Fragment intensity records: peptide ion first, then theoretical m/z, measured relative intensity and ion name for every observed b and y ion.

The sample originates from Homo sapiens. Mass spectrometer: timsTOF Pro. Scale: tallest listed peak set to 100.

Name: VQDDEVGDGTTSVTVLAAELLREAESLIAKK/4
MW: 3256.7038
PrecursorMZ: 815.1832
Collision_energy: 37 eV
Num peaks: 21
459.329 63 y4
587.231 64 b5
659.445 57 y6
686.299 97 b6
743.321 58 b7
750.443 81 y13^2+
785.962 47 y14^2+
821.480 93 y15^2+
858.348 19 b8
859.525 52 y8
878.022 62 y16^2+
915.369 8 b9
927.557 36 y17^2+
978.080 21 y18^2+
1027.615 100 y19^2+
1071.131 64 y20^2+
1121.654 44 y21^2+
1172.178 54 y22^2+
1258.203 36 y24^2+
1286.713 44 y25^2+
1570.916 8 y14

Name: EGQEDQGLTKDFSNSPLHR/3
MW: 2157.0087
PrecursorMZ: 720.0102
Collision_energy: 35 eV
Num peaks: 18
305.177 52 y5^2+
315.130 90 b3
362.198 89 y6^2+
425.262 49 y3
444.173 41 b4
522.315 70 y4
609.347 100 y5
651.333 76 y11^2+
707.875 83 y12^2+
723.390 84 y6
736.386 77 y13^2+
744.279 60 b7
810.422 31 y7
857.929 70 y15^2+
922.450 92 y16^2+
957.490 29 y8
958.411 8 b9
1014.990 97 y18^2+

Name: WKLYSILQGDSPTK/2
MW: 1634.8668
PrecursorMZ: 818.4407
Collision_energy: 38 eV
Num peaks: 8
428.266 89 b3
604.294 76 y6
732.352 76 y7
845.436 38 y8
958.520 10 y9
1032.588 53 b8
1045.552 100 y10
1321.700 75 y12

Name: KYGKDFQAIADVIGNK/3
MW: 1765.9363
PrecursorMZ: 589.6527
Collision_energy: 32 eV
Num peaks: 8
431.261 52 y4
530.330 66 y5
619.314 100 b11^2+
645.357 43 y6
716.394 43 y7
739.377 70 b6
900.515 68 y9
938.473 55 b8

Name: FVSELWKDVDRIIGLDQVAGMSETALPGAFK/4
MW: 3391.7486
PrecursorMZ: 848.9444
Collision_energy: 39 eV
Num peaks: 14
247.144 61 b2
519.293 47 y5
632.377 58 y6
640.321 41 y13^2+
762.382 29 b6
801.438 100 b13^2+
804.461 44 y8
829.949 7 b14^2+
933.504 22 y9
944.004 32 b16^2+
1020.536 27 y10
1057.568 41 b18^2+
1121.597 52 b20^2+
1187.117 52 b21^2+